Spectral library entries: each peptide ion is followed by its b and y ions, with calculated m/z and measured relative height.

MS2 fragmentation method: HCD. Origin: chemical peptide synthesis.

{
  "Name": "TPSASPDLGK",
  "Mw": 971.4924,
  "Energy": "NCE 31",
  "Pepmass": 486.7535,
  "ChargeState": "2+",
  "ions": [[147.113, 23, "y1"], [199.108, 34, "b2"], [204.134, 16, "y2"], [286.140, 5, "b3"], [308.669, 4, "y6++"], [317.218, 28, "y3"], [357.177, 4, "b4"], [436.230, 100, "y9++"], [444.209, 6, "b5"], [529.298, 27, "y5"], [541.262, 2, "b6"], [616.330, 32, "y6"], [656.289, 7, "b7"], [687.367, 27, "y7"], [774.399, 76, "y8"], [871.452, 7, "y9"]]
}

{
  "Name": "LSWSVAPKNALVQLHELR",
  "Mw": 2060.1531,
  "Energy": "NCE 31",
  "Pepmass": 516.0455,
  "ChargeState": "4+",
  "ions": [[175.119, 12, "y1"], [201.123, 48, "b2"], [277.656, 18, "y4++"], [288.203, 28, "y2"], [334.198, 10, "y5++"], [398.227, 8, "y6++"], [417.246, 21, "y3"], [435.248, 1, "b8++"], [440.930, 4, "y11+++"], [447.761, 15, "y7++"], [473.281, 29, "y12+++"], [496.960, 22, "y13+++"], [504.303, 5, "y8++"], [529.982, 11, "y14+++"], [539.822, 7, "y9++"], [554.305, 67, "y4"], [558.993, 41, "y15+++"], [596.844, 15, "y10++"], [621.020, 35, "y16+++"], [650.030, 37, "y17+++"], [660.891, 18, "y11++"], [667.389, 49, "y5"], [709.417, 100, "y12++"], [744.936, 55, "y13++"], [794.470, 18, "y14++"], [795.447, 69, "y6"], [837.986, 62, "y15++"], [894.516, 37, "y7"], [1007.600, 11, "y8"], [1054.568, 7, "b10"], [1078.637, 10, "y9"], [1192.680, 16, "y10"], [1320.775, 3, "y11"], [1417.827, 2, "y12"]]
}

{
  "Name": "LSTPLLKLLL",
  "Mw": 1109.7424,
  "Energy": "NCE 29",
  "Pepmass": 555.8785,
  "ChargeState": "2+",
  "ions": [[132.102, 23, "y1"], [201.123, 17, "b2"], [245.186, 12, "y2"], [302.171, 2, "b3"], [356.770, 1, "y6++"], [405.297, 100, "y7++"], [433.789, 2, "b8++"], [455.820, 43, "y8++"], [486.365, 13, "y4"], [490.331, 2, "b9++"], [512.308, 2, "b5"], [599.449, 15, "y5"], [625.392, 1, "b6"], [712.533, 9, "y6"], [753.487, 4, "b7"], [809.586, 45, "y7"], [866.571, 11, "b8"], [910.634, 5, "y8"], [979.655, 5, "b9"], [997.666, 4, "y9"]]
}

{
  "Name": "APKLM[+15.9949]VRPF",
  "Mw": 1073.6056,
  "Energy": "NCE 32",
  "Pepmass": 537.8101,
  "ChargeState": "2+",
  "ions": [[166.086, 15, "y1"], [169.097, 13, "b2"], [263.139, 14, "y2"], [297.192, 11, "b3"], [410.276, 13, "b4"], [419.240, 7, "y3"], [453.765, 44, "y7++"], [502.292, 100, "y8++"], [518.309, 9, "y4"], [665.344, 32, "y5"], [778.428, 46, "y6"], [812.481, 6, "b7"], [906.523, 34, "y7"], [1003.576, 6, "y8"]]
}

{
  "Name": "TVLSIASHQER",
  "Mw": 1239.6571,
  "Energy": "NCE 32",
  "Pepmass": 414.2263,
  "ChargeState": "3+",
  "ions": [[175.119, 15, "y1"], [201.123, 77, "b2"], [285.143, 18, "y4++"], [304.162, 7, "y2"], [314.207, 6, "b3"], [328.659, 24, "y5++"], [364.178, 40, "y6++"], [420.720, 23, "y7++"], [432.220, 22, "y3"], [464.236, 34, "y8++"], [520.778, 17, "y9++"], [569.279, 27, "y4"], [656.311, 62, "y5"], [727.348, 100, "y6"], [840.432, 21, "y7"], [927.464, 20, "y8"]]
}

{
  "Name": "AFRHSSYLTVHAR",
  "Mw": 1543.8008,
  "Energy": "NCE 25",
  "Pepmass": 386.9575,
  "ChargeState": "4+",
  "ions": [[175.119, 14, "y1"], [192.111, 51, "y3++"], [241.645, 9, "y4++"], [246.156, 44, "y2"], [256.640, 23, "b4++"], [292.169, 9, "y5++"], [300.156, 12, "b5++"], [343.672, 9, "b6++"], [345.186, 2, "y9+++"], [348.711, 14, "y6++"], [375.214, 9, "b3"], [383.215, 100, "y3"], [390.872, 2, "y10+++"], [425.204, 28, "b7++"], [430.243, 16, "y7++"], [442.906, 9, "y11+++"], [473.759, 12, "y8++"], [481.746, 28, "b8++"], [482.283, 26, "y4"], [491.928, 16, "y12+++"], [512.273, 19, "b4"], [517.275, 9, "y9++"], [532.270, 23, "b9++"], [581.804, 2, "b10++"], [583.331, 42, "y5"], [686.337, 5, "b6"], [696.415, 14, "y6"], [849.400, 9, "b7"], [962.484, 5, "b8"]]
}

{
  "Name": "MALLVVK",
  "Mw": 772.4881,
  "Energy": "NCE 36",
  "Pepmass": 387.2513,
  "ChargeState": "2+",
  "ions": [[147.113, 76, "y1"], [203.085, 44, "b2"], [246.181, 100, "y2"], [316.169, 19, "b3"], [345.250, 41, "y3"], [429.253, 1, "b4"], [458.334, 26, "y4"], [571.418, 15, "y5"], [642.455, 18, "y6"]]
}

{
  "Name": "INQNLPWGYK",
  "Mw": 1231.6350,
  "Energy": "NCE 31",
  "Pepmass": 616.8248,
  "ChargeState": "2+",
  "ions": [[147.113, 12, "y1"], [228.134, 31, "b2"], [310.176, 4, "y2"], [325.668, 2, "y5++"], [356.193, 9, "b3"], [367.198, 24, "y3"], [470.236, 16, "b4"], [503.261, 5, "y8++"], [553.277, 11, "y4"], [560.283, 13, "y9++"], [583.320, 6, "b5"], [650.330, 100, "y5"], [763.414, 22, "y6"], [877.457, 31, "y7"], [1005.515, 22, "y8"], [1086.537, 3, "b9"], [1119.558, 16, "y9"]]
}

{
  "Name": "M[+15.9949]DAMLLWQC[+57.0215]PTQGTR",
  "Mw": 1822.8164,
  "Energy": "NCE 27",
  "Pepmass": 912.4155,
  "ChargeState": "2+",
  "ions": [[175.119, 5, "y1"], [263.070, 27, "b2"], [333.188, 8, "y3"], [334.107, 45, "b3"], [461.247, 5, "y4"], [465.147, 29, "b4"], [578.231, 21, "b5"], [659.347, 36, "y6"], [691.315, 12, "b6"], [819.378, 40, "y7"], [877.395, 7, "b7"], [947.436, 54, "y8"], [1005.453, 5, "b8"], [1133.516, 100, "y9"], [1165.484, 5, "b9"], [1246.600, 61, "y10"], [1359.684, 21, "y11"], [1490.724, 13, "y12"]]
}